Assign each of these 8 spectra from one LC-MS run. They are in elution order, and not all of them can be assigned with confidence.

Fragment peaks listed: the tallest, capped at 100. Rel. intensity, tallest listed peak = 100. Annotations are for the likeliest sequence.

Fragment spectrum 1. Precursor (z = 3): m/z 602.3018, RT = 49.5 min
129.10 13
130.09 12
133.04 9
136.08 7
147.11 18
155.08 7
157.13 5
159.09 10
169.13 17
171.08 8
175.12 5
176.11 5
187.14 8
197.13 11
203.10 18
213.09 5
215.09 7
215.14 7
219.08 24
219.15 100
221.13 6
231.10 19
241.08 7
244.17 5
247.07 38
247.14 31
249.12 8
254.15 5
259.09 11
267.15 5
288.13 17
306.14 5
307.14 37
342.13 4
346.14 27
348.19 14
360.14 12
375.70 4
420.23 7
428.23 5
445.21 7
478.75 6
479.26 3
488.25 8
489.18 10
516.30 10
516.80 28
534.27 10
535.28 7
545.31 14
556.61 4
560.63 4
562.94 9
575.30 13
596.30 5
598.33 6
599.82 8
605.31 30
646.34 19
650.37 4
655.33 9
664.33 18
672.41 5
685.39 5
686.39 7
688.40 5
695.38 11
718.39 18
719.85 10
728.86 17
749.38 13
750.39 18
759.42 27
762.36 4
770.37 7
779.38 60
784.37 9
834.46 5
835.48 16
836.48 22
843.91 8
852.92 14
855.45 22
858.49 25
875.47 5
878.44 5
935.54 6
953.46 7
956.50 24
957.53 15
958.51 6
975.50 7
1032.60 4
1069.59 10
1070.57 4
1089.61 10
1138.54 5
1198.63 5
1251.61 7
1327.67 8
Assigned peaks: y1 147.11; y2 307.14; y3 420.23; y4 534.27; y5 605.31; y6 718.39; y7 855.45; y7 2+ 428.23; y8 956.50; y8 2+ 478.75; y9 1069.59; y10 1198.63; y10 2+ 599.82; y11 1327.67; y11 2+ 664.33; y12 2+ 728.86; y13 2+ 779.38; y14 2+ 852.92; b2 247.14; b3 348.19; b13 2+ 749.38; y1-H2O 129.10; y1-NH3 130.09; y11-H2O 2+ 655.33; y12-H2O 2+ 719.85; y13-H2O 2+ 770.37; y14-H2O 2+ 843.91; a2 219.15; precursor-NH3 3+ 596.30; internal-LT-CO 187.14; internal-LT-H2O 197.13; internal-TE-CO 203.10; internal-TE-H2O 213.09; internal-LT 215.14; internal-FT-CO 221.13; internal-TE 231.10; internal-EE-H2O 241.08; internal-FT 249.12; internal-EE 259.09; internal-TEE-H2O 342.13; internal-TEE 360.14; internal-TEEE 489.18; imm(C(cam)) 133.04
Candidate sequences:
  VFTEEELTHIANLC[Carbamidomethyl]K as its M+1 isotope, probability 99%

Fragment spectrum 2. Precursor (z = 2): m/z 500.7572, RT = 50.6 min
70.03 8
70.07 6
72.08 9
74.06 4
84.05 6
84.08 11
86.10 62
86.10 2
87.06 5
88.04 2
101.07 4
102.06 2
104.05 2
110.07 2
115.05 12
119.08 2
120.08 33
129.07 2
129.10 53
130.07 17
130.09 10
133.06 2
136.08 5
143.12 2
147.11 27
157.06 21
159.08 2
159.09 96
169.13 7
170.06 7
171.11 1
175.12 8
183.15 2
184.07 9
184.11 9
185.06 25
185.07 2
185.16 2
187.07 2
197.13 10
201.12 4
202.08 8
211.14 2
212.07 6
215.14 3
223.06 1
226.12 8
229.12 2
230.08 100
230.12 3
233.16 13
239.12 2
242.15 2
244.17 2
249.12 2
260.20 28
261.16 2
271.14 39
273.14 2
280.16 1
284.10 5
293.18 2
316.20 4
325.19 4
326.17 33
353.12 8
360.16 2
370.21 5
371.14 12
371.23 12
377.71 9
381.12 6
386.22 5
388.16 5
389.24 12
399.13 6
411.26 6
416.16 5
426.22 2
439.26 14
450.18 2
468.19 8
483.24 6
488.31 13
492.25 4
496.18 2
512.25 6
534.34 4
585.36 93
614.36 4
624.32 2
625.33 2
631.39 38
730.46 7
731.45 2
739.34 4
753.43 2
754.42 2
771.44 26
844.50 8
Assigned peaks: y1 147.11; y2 260.20; y3 389.24; y4 488.31; y5 585.36; y5 2+ 293.18; y6 771.44; y6 2+ 386.22; b2 230.08; b3 416.16; y1-H2O 129.10; y1-NH3 130.09; y3-H2O 371.23; y6-H2O 753.43; y6-NH3 754.42; y6-NH3 2+ 377.71; b2-H2O 212.07; b3-NH3 399.13; b4-NH3 496.18; a1 87.06; a2 202.08; a3 388.16; precursor-NH3 2+ 492.25; internal-PV-CO 169.13; internal-PV 197.13; internal-VE-CO 201.12; internal-VE 229.12; internal-PVE 326.17; internal-PVEI 439.26; internal-WPVE 512.25; imm(P) 70.07; imm(V) 72.08; imm(E-H2O) 84.05; imm(K-NH3) 84.08; imm(L/I) 86.10; imm(E) 102.06; imm(W) 159.09
Candidate sequences:
  NN[Deamidated]WPVEIK, probability 70%
  N[Deamidated]NWPVEIK, probability 30%

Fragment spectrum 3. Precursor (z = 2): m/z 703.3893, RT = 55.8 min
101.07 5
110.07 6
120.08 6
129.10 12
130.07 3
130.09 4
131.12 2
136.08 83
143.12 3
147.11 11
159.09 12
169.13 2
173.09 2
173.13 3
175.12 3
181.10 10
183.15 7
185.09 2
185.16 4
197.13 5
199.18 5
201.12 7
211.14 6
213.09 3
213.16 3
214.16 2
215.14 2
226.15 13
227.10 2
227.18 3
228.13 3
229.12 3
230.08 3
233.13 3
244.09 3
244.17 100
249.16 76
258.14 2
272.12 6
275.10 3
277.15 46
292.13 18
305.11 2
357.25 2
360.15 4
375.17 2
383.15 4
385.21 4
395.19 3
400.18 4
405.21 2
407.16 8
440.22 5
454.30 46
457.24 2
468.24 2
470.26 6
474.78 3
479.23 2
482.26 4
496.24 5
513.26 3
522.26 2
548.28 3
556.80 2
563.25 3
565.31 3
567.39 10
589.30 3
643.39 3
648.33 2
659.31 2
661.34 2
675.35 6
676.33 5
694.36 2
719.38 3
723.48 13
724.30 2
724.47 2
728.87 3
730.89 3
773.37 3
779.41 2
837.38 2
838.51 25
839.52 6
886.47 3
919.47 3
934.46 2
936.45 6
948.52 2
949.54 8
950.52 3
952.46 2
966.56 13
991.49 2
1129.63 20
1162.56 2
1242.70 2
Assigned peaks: y1 147.11; y2 244.17; y3 357.25; y4 454.30; y5 567.39; y7 723.48; y8 838.51; y9 966.56; y10 1129.63; y10 2+ 565.31; y11 1242.70; b2 277.15; b3 440.22; b8 952.46; y1-H2O 129.10; y1-NH3 130.09; y2-H2O 226.15; y9-NH3 949.54; y10-NH3 2+ 556.80; b8-H2O 934.46; a2 249.16; internal-IP-CO 183.15; internal-VI-CO 185.16; internal-IP 211.14; internal-VI 213.16; internal-QN[Deamidated] 244.09; internal-N[Deamidated]GV 272.12; internal-YQ 292.13; internal-N[Deamidated]GVI 385.21; internal-QN[Deamidated]GV 400.18; internal-LYQ 405.21; internal-YQN[Deamidated] 407.16; imm(Q) 101.07; imm(Y) 136.08
Candidate sequences:
  YLYQN[Deamidated]GVIPIPK, probability 99%

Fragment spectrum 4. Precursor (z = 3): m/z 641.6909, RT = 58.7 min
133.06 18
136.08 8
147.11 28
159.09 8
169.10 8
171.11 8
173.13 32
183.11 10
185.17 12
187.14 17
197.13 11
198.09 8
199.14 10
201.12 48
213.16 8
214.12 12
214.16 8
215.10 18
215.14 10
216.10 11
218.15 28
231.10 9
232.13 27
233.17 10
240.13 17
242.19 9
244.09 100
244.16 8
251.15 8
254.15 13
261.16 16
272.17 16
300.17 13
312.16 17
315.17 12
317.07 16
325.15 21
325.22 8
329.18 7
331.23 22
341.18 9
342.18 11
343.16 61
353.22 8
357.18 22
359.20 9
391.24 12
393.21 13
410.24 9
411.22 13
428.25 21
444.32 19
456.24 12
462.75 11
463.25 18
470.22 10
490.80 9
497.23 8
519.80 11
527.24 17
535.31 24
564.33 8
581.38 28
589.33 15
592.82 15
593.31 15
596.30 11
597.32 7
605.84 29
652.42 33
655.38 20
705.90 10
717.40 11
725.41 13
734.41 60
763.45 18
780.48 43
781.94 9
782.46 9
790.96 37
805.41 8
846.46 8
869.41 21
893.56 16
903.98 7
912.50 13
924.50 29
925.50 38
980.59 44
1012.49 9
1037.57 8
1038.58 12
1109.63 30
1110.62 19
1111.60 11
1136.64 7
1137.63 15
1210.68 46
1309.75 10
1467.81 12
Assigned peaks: y1 147.11; y2 218.15; y3 331.23; y4 444.32; y5 581.38; y6 652.42; y7 780.48; y8 893.56; y9 980.59; y9 2+ 490.80; y10 1109.63; y11 1210.68; y11 2+ 605.84; y12 1309.75; y12 2+ 655.38; y13 2+ 705.90; y14 1467.81; y14 2+ 734.41; y15 2+ 790.96; y17 2+ 912.50; b2 215.10; b3 343.16; b4 456.24; y2-NH3 201.12; y7-NH3 763.45; y14-H2O 2+ 725.41; y17-NH3 2+ 903.98; b3-H2O 325.15; b6-H2O 596.30; b10-H2O 1012.49; a3 315.17; a4 428.25; internal-IG 171.11; internal-N[Deamidated]Q-CO 216.10; internal-TE 231.10; internal-N[Deamidated]Q 244.09; internal-HL 251.15; internal-SIQ 329.18; internal-N[Deamidated]QI 357.18; internal-GTVT 359.20
Candidate sequences:
  VN[Deamidated]QIGTVTESIQAHLLAK, probability 95%

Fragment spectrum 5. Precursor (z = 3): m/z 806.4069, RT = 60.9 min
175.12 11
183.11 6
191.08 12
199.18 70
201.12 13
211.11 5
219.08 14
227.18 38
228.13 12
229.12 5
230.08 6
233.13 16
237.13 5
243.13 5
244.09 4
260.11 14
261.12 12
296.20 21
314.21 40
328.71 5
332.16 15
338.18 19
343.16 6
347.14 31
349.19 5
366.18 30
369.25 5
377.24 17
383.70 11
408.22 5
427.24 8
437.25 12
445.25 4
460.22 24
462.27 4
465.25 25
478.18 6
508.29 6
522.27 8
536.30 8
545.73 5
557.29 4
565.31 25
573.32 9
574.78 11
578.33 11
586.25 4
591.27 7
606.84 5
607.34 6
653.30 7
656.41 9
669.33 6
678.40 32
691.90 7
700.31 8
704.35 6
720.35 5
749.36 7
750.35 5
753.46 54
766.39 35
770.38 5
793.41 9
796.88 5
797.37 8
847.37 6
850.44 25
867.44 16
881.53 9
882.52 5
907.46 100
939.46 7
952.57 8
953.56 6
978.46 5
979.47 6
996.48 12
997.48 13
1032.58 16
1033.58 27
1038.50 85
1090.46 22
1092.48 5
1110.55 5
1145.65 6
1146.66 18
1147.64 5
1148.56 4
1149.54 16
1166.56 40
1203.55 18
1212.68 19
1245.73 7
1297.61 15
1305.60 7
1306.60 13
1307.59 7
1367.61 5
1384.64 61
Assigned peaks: y1 175.12; y6 656.41; y6 2+ 328.71; y7 753.46; y7 2+ 377.24; y8 881.53; y9 952.57; y11 1212.68; y11 2+ 606.84; b6 700.31; b7 847.37; b9 1090.46; b9 2+ 545.73; b10 1203.55
Candidate sequences:
  NTEFHAFQDIPYAQPPIGTLR as its M+2 isotope, probability 90%

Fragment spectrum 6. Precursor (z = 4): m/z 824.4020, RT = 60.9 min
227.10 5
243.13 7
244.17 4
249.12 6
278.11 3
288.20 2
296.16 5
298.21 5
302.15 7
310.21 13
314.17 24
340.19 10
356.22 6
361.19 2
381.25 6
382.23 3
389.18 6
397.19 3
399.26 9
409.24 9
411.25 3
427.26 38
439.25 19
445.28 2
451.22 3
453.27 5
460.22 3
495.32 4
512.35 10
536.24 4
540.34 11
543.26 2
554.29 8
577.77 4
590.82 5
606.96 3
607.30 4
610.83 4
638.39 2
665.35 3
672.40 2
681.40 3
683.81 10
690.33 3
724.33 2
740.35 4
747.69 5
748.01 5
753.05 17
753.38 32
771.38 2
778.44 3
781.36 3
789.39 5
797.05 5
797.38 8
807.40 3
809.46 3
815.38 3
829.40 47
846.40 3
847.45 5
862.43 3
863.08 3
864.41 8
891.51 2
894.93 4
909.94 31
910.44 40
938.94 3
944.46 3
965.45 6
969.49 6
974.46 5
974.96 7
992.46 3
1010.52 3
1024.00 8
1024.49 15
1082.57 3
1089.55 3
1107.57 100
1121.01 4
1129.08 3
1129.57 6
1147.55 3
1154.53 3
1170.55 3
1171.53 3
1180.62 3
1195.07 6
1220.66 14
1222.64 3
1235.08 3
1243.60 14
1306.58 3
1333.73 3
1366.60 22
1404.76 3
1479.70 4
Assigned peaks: y4 445.28; y6 672.40; y7 809.46; y10 1180.62; y10 2+ 590.82; y20 2+ 1195.07; y20 3+ 797.05; y21 2+ 1243.60; y21 3+ 829.40; y22 3+ 862.43; b3 302.15; b4 389.18; b5 460.22; b8 807.40; y17-NH3 2+ 1024.00; y21-NH3 2+ 1235.08; b6-H2O 543.26; b7-H2O 690.33; b8-H2O 789.39; b17-H2O 2+ 910.44; b26-H2O 2+ 1479.70; a4 361.19; y20 3+ iso1 797.38; y17-NH3 2+ iso1 1024.49
Candidate sequences:
  GPFSATFVPPNNNPFHLC[Carbamidomethyl]DGQWHNIQAVK as its M+2 isotope, probability 90%

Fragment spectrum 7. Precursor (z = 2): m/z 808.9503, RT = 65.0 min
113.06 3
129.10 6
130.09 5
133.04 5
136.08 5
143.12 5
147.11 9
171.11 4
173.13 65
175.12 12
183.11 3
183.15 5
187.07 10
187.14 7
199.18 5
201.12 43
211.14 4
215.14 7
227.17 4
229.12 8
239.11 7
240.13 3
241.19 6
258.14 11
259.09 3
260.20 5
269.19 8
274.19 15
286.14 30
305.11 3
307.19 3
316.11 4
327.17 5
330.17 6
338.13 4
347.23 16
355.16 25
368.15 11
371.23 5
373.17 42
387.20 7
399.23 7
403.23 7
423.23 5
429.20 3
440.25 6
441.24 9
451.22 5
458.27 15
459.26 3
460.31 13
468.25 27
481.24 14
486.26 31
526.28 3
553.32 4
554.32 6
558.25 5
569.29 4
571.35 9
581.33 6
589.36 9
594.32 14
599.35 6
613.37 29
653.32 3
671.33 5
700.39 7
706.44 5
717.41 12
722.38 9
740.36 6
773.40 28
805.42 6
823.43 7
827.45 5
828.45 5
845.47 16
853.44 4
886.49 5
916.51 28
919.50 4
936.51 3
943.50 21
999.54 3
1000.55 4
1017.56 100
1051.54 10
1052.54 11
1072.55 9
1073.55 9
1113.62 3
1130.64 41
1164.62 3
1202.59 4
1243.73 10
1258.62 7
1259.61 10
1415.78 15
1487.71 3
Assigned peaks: y1 175.12; y8 1017.56; y9 1130.64; y10 1243.73; b2 258.14; b3 373.17; b4 486.26; b5 599.35; y8-H2O 999.54; y9-NH3 1113.62; y10-H2O 2+ 613.37; b2-H2O 240.13; b3-H2O 355.16; b4-H2O 468.25; b5-H2O 581.33; a5 571.35; imm(C(cam)) 133.04; y8-H2O iso1 1000.55
Candidate sequences:
  KEDLIEQILKAC[Carbamidomethyl]R as its M+1 isotope, probability 60%

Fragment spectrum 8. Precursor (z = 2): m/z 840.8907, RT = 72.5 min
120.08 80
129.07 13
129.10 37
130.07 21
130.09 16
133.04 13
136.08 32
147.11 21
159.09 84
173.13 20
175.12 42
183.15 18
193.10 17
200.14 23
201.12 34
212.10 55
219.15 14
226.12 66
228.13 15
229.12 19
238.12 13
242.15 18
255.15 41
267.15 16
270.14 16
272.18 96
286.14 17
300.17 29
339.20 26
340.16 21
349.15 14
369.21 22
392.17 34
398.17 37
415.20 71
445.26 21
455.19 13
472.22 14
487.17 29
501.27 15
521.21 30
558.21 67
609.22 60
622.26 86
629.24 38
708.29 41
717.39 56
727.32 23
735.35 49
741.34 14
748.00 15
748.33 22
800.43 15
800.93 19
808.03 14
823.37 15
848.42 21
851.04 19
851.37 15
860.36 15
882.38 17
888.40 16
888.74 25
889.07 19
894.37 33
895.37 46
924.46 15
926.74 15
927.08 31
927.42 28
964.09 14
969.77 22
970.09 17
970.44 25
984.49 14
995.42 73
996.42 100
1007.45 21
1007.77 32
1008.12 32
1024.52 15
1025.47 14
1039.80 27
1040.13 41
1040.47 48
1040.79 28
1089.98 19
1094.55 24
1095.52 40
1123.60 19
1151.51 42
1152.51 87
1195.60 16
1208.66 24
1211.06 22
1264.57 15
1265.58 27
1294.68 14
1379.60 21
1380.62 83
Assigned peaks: y1 175.12; y5 609.22; y6 708.29; y7 894.37; y8 995.42; y10 1151.51; y12 1379.60; b2 300.17; b3 415.20; a2 272.18; imm(C(cam)) 133.04; imm(W) 159.09; y7 iso1 895.37; y8 iso1 996.42; y10 iso1 1152.51
Candidate sequences:
  WLDLGVTWVGGC[Carbamidomethyl]C[Carbamidomethyl]R as its M+2 isotope, probability 90%

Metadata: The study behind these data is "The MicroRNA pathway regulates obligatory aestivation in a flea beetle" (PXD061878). The analysed material came from Psylliodes chrysocephalus. Conditions of this sample: material: whole body, adult females (pool of 4). Peptides were produced with trypsin as the protease. Instrument and fragmentation method: Q Exactive, HCD.